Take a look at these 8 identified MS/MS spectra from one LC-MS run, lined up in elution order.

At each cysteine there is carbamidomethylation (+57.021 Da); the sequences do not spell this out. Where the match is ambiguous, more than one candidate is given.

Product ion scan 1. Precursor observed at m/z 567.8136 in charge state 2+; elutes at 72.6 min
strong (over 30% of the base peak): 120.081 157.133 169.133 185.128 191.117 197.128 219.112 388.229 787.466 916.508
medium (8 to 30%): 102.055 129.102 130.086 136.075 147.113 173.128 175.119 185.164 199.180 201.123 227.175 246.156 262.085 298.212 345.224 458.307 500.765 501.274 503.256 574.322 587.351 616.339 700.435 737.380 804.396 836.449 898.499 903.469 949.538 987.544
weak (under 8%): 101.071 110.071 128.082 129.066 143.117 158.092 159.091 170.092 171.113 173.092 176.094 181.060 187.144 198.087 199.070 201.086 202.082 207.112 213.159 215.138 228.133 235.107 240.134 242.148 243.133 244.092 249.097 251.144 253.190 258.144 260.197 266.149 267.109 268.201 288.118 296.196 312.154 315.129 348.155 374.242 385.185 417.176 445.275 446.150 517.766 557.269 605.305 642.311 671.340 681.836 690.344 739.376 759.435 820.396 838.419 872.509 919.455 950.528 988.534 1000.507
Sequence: FAESLEIVAR
Estimated probability: 99%
Competing matches: none close
Precursor error: +4.0 ppm; Backbone bonds with an ion: 9 of 9
Peak labels: 175.119: y1 +R | 246.156: y2 +A | 345.224: y3 +V | 458.307: y4 +I | 587.351: y5 +E | 700.435: y6 +L | 787.466: y7 +S | 916.508: y8 +E | 987.544: y9 +A | 219.112: b2 +FA | 348.155: b3 +E | 158.092: y1-17 | 898.499: y8-18 | 417.176: b4-18 | 191.117: a2 | 288.118: internal AES | 102.055: immonium E | 120.081: immonium F

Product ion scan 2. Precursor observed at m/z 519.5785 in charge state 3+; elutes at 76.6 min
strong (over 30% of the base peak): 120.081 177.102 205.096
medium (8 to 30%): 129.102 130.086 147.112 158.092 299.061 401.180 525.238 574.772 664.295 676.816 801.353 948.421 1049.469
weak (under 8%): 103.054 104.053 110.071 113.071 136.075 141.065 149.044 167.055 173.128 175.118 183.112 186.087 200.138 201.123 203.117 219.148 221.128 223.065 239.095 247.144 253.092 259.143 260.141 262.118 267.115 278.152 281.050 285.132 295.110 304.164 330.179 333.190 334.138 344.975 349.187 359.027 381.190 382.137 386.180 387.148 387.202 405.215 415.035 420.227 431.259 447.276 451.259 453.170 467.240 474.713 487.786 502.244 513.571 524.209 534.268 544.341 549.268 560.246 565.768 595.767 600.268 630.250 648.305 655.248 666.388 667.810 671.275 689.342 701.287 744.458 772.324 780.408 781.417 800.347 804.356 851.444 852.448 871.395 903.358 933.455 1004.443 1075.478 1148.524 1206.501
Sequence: GFGFVTFHDEAAMK
Estimated probability: 99%
Competing matches: none close
Precursor error: +0.5 ppm; Backbone bonds with an ion: 12 of 13
Peak labels: 147.112: y1 +K | 278.152: y2 +M | 349.187: y3 +A | 420.227: y4 +A | 549.268: y5 +E | 664.295: y6 +D | 801.353: y7 +H | 401.180: y7^2 | 948.421: y8 +F | 474.713: y8^2 | 1049.469: y9 +T | 525.238: y9^2 | 574.772: y10^2 +V | 648.305: y11^2 +F | 676.816: y12^2 +G | 205.096: b2 +GF | 262.118: b3 +G | 129.102: y1-18 | 130.086: y1-17 | 260.141: y2-18 | 565.768: y10-18^2 | 667.810: y12-18^2 | 560.246: b10-18^2 | 595.767: b11-18^2 | 177.102: a2 | 513.571: p-18^3 | 173.128: internal VT-28 | 183.112: internal VT-18 | 201.123: internal VT | 219.148: internal FV-28 | 247.144: internal FV | 253.092: internal HD | 285.132: internal FH | 304.164: internal GFV | 382.137: internal HDE | 386.180: internal TFH | 387.148: internal DEAA | 405.215: internal GFVT | 453.170: internal HDEA | 104.053: immonium M | 110.071: immonium H | 120.081: immonium F

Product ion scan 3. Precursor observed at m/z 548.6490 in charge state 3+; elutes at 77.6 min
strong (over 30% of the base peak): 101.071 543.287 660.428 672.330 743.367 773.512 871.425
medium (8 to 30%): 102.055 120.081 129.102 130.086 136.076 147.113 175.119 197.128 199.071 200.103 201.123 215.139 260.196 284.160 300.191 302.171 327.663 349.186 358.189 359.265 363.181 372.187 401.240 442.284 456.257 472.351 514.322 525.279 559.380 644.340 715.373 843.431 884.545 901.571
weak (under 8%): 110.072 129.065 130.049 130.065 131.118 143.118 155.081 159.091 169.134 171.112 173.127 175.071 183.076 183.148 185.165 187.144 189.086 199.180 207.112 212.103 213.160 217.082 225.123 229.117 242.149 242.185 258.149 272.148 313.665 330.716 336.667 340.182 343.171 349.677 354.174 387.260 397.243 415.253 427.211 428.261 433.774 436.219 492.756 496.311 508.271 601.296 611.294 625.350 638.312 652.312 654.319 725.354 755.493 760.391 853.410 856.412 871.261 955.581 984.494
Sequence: ARDLSEAQLTSIVLK
Estimated probability: 99%
Competing matches: none close
Precursor error: -0.1 ppm; Backbone bonds with an ion: 12 of 14
Peak labels: 147.113: y1 +K | 260.196: y2 +L | 359.265: y3 +V | 472.351: y4 +I | 559.380: y5 +S | 660.428: y6 +T | 330.716: y6^2 | 773.512: y7 +L | 387.260: y7^2 | 901.571: y8 +Q | 343.171: b3 +ARD | 456.257: b4 +L | 543.287: b5 +S | 272.148: b5^2 | 672.330: b6 +E | 336.667: b6^2 | 743.367: b7 +A | 372.187: b7^2 | 871.425: b8 +Q | 436.219: b8^2 | 492.756: b9^2 +L | 129.102: y1-18 | 130.086: y1-17 | 242.185: y2-18 | 884.545: y8-17 | 442.284: y8-18^2 | 955.581: y9-17 | 525.279: b5-18 | 654.319: b6-18 | 327.663: b6-18^2 | 725.354: b7-18 | 363.181: b7-18^2 | 853.410: b8-18 | 427.211: b8-18^2 | 428.261: a4 | 715.373: a7 | 843.431: a8 | 173.127: internal LS-28 | 185.165: internal IV-28 | 187.144: internal LT-28 | 189.086: internal TS | 197.128: internal LT-18 | 199.071: internal SE-18 | 200.103: internal AQ | 201.123: internal LS | 213.160: internal IV | 215.139: internal LT | 217.082: internal SE | 229.117: internal DL | 242.149: internal QL | 284.160: internal LTS-18 | 300.191: internal SIV | 302.171: internal LTS | 401.240: internal TSIV | 415.253: internal LTSI | 101.071: immonium Q | 102.055: immonium E

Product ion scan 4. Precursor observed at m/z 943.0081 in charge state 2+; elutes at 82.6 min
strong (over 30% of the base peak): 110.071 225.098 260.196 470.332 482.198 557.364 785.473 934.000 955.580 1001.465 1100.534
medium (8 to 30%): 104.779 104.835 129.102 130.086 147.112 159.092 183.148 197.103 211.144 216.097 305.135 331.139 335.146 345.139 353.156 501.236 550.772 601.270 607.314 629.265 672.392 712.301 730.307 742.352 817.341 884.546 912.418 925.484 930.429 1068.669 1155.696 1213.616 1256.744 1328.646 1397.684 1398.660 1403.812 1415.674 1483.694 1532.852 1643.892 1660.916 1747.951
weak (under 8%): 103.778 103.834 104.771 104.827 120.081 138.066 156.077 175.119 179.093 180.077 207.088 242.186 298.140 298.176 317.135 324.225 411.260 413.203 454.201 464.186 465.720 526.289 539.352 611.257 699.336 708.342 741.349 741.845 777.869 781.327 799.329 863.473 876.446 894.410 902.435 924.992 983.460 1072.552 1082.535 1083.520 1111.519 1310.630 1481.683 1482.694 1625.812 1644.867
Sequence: HSQEFTSIAVIDSPILK
Estimated probability: 99%
Competing matches: none close
Precursor error: +1.3 ppm; Backbone bonds with an ion: 15 of 16
Peak labels: 147.112: y1 +K | 260.196: y2 +L | 470.332: y4 +PI | 557.364: y5 +S | 672.392: y6 +D | 785.473: y7 +I | 884.546: y8 +V | 955.580: y9 +A | 1068.669: y10 +I | 1155.696: y11 +S | 1256.744: y12 +T | 1403.812: y13 +F | 1532.852: y14 +E | 1660.916: y15 +Q | 1747.951: y16 +S | 225.098: b2 +HS | 353.156: b3 +Q | 482.198: b4 +E | 629.265: b5 +F | 730.307: b6 +T | 817.341: b7 +S | 930.429: b8 +I | 465.720: b8^2 | 1001.465: b9 +A | 501.236: b9^2 | 1100.534: b10 +V | 550.772: b10^2 | 1213.616: b11 +I | 607.314: b11^2 | 1328.646: b12 +D | 1415.674: b13 +S | 708.342: b13^2 | 1625.812: b15 +PI | 129.102: y1-18 | 130.086: y1-17 | 242.186: y2-18 | 539.352: y5-18 | 1643.892: y15-17 | 207.088: b2-18 | 335.146: b3-18 | 464.186: b4-18 | 611.257: b5-18 | 712.301: b6-18 | 799.329: b7-18 | 912.418: b8-18 | 983.460: b9-18 | 1310.630: b12-18 | 1398.660: b13-17 | 699.336: b13-18^2 | 197.103: a2 | 454.201: a4 | 601.270: a5 | 902.435: a8 | 934.000: p-18^2 | 183.148: internal PI-28 | 211.144: internal PI | 216.097: internal SQ | 298.176: internal SPI | 324.225: internal PIL | 345.139: internal SQE | 411.260: internal SPIL | 413.203: internal IDSP | 110.071: immonium H | 120.081: immonium F

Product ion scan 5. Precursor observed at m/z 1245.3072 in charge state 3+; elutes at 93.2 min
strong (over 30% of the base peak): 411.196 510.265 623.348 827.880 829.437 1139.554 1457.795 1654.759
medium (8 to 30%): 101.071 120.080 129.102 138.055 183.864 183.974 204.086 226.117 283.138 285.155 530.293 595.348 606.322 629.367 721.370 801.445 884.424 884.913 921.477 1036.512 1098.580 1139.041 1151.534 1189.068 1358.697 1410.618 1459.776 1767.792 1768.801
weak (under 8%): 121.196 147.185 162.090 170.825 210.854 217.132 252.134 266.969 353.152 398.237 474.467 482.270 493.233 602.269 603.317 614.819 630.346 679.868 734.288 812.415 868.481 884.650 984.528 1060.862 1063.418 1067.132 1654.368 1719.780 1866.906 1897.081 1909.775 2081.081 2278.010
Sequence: KVTSEQGVPATFLVPQGQVIPFGAMDDSIESSGLTK
Estimated probability: 90%
Competing matches: none close
Precursor error: +2.1 ppm; Backbone bonds with an ion: 11 of 35
Peak labels: 721.370: y7 | 921.477: y9 +SI | 1036.512: y10 +D | 1151.534: y11 +D | 1654.759: y16 | 827.880: y16^2 | 884.424: y17^2 +I | 1866.906: y18 +V | 1139.041: y22^2 | 829.437: b8 | 1098.580: b11 +PAT | 679.868: b13^2 +FL | 1457.795: b14 +V | 129.102: y1-18 | 398.237: b4-18 | 812.415: b8-17 | 614.819: b12-17^2 | 801.445: a8 | 226.117: internal PQ | 283.138: internal PQG | 285.155: internal QGV | 411.196: internal PQGQ | 510.265: internal PQGQV | 530.293: internal PATFL | 623.348: internal PQGQVI | 629.367: internal PATFLV | 101.071: immonium Q | 120.080: immonium F

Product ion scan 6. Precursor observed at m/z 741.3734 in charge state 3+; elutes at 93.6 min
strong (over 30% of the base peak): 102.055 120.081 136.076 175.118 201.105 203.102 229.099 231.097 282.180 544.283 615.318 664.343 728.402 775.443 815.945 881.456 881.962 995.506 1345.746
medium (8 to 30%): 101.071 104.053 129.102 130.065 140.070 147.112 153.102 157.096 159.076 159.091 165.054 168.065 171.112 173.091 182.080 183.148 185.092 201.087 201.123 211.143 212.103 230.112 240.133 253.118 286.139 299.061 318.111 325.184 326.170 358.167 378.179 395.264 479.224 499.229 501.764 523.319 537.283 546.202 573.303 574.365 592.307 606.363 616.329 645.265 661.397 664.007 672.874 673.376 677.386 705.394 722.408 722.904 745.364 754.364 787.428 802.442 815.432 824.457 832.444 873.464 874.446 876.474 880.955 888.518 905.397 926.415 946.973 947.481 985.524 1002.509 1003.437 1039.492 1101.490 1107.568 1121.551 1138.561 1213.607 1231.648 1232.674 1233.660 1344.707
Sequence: GVLAM[Oxidation]AWCPIDSSLLLTCAK
Estimated probability: 90%
Competing matches: none close
Precursor error: +1.7 ppm; Backbone bonds with an ion: 9 of 19
Peak labels: 147.112: y1 +K | 378.179: y3 +CA | 479.224: y4 +T | 592.307: y5 +L | 705.394: y6 +L | 1107.568: y10 | 157.096: b2 +GV | 745.364: b7 | 905.397: b8 +C | 201.123: y2-17 | 129.102: a2 | 104.053: immonium M | 159.091: immonium W

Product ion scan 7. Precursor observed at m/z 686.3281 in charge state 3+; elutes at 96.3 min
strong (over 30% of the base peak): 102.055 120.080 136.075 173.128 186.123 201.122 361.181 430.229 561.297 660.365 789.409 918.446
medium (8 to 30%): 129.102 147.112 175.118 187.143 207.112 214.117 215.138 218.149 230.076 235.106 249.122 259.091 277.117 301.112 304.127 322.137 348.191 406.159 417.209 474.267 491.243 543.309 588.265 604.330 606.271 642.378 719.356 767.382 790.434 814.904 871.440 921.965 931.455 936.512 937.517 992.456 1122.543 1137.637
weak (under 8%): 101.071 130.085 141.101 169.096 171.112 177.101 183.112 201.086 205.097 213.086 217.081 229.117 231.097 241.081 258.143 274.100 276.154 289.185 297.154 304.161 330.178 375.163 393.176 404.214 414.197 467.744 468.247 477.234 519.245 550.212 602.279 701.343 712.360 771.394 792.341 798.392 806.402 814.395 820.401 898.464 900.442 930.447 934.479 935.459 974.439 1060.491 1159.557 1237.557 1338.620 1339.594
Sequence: TVFEEITDGFEEVSLGER
Estimated probability: 99%
Competing matches: none close
Precursor error: -0.6 ppm; Backbone bonds with an ion: 16 of 17
Peak labels: 175.118: y1 +R | 304.161: y2 +E | 361.181: y3 +G | 474.267: y4 +L | 561.297: y5 +S | 660.365: y6 +V | 789.409: y7 +E | 918.446: y8 +E | 1122.543: y10 +GF | 1237.557: y11 +D | 1338.620: y12 +T | 201.122: b2 +TV | 348.191: b3 +F | 477.234: b4 +E | 606.271: b5 +E | 719.356: b6 +I | 820.401: b7 +T | 992.456: b9 +DG | 771.394: y7-18 | 900.442: y8-18 | 183.112: b2-18 | 330.178: b3-18 | 588.265: b5-18 | 701.343: b6-18 | 974.439: b9-18 | 173.128: a2 | 171.112: internal LG | 177.101: internal GF-28 | 187.143: internal IT-28 | 205.097: internal GF | 215.138: internal IT | 217.081: internal TD | 229.117: internal EV | 231.097: internal EE-28 | 241.081: internal EE-18 | 249.122: internal FE-28 | 258.143: internal SLG | 259.091: internal EE | 274.100: internal TDG | 277.117: internal FE | 406.159: internal FEE | 519.245: internal FEEI | 102.055: immonium E | 120.080: immonium F

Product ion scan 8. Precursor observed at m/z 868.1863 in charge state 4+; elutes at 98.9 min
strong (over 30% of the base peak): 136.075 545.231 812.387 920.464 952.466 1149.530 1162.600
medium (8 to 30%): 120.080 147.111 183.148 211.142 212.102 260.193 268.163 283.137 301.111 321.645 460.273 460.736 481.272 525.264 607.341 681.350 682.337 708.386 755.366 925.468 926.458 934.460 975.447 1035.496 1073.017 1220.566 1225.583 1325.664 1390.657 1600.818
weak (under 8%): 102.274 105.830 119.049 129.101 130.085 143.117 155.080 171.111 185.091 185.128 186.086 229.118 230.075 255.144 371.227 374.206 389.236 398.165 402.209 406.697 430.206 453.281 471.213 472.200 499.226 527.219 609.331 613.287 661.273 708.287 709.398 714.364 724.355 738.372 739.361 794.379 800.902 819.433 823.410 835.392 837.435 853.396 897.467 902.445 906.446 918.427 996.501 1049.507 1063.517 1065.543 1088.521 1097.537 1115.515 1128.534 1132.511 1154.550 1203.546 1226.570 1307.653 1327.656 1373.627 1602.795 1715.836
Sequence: VGGGPLGADLDPIYPGGAFDPLGLANDPDTFAELK
Estimated probability: 99%
Competing matches: none close
Precursor error: +2.1 ppm; Backbone bonds with an ion: 22 of 34
Peak labels: 147.111: y1 +K | 260.193: y2 +L | 389.236: y3 +E | 460.273: y4 +A | 607.341: y5 +F | 708.386: y6 +T | 823.410: y7 +D | 920.464: y8 +P | 460.736: y8^2 | 1035.496: y9 +D | 1149.530: y10 +N | 1220.566: y11 +A | 1390.657: y13 +GL | 1600.818: y15 +PL | 800.902: y15^2 | 1715.836: y16 +D | 1073.017: y21^2 | 1154.550: y22^2 +Y | 481.272: b6 | 609.331: b8 +GA | 724.355: b9 +D | 837.435: b10 +L | 952.466: b11 +D | 1049.507: b12 +P | 1162.600: b13 +I | 1325.664: b14 +Y | 130.085: y1-17 | 371.227: y3-18 | 902.445: y8-18 | 1132.511: y10-17 | 1203.546: y11-17 | 819.433: b10-18 | 934.460: b11-18 | 1307.653: b14-18 | 129.101: a2 | 453.281: a6 | 143.117: internal LG-28 | 155.080: internal GP | 171.111: internal LG | 183.148: internal PL-28 | 185.128: internal LA | 186.086: internal AN | 211.142: internal PL | 212.102: internal GGP | 229.118: internal DL | 230.075: internal ND | 268.163: internal GPL | 283.137: internal PGGA | 301.111: internal AND | 374.206: internal PIY | 398.165: internal ANDP | 430.206: internal PGGAF | 545.231: internal PGGAFD | 661.273: internal PDTFAE | 120.080: immonium F | 136.075: immonium Y

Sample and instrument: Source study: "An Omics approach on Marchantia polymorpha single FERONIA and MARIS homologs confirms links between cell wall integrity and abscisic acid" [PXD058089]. Source species: Marchantia polymorpha. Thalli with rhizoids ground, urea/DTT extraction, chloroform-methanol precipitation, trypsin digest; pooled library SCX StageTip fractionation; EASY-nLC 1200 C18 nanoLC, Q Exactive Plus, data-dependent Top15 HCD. The protease here was trypsin. Recorded with HCD fragmentation (instrument: Q Exactive Plus).